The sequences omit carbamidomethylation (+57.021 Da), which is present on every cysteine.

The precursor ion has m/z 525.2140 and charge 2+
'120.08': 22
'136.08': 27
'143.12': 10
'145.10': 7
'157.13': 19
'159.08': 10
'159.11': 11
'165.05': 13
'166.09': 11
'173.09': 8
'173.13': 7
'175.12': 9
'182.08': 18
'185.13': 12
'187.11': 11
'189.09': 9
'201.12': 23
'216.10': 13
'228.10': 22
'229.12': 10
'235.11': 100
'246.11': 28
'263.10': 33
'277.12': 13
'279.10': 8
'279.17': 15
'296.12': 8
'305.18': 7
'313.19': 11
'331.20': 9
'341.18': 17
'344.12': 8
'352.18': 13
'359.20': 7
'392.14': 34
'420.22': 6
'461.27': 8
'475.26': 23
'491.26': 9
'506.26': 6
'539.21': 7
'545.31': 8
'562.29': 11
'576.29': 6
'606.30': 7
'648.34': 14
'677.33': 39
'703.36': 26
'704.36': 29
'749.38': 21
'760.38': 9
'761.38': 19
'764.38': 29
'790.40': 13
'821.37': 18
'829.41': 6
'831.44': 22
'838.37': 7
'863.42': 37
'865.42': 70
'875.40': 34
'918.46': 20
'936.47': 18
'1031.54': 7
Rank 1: DFEFSQNY, 0.75 / other, 0.25
Measured neutral mass: 1048.413 Da
Peak identities: 120.08 immonium F, 136.08 immonium Y, 182.08 y(1), 235.11 a(2), 263.10 b(2), 279.10 y(2)-NH3, 296.12 y(2), 392.14 b(3), 539.21 b(4)

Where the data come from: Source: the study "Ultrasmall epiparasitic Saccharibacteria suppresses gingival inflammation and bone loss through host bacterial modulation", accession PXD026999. The sample originates from Schaalia odontolytica. Recorded for this sample: material: cell wall; medium: brain heart infusion (BHI) broth; time: 24 h growth; extract: mutanolysin-released cell wall proteins. enzyme=trypsin. The instrument used was Orbitrap Fusion.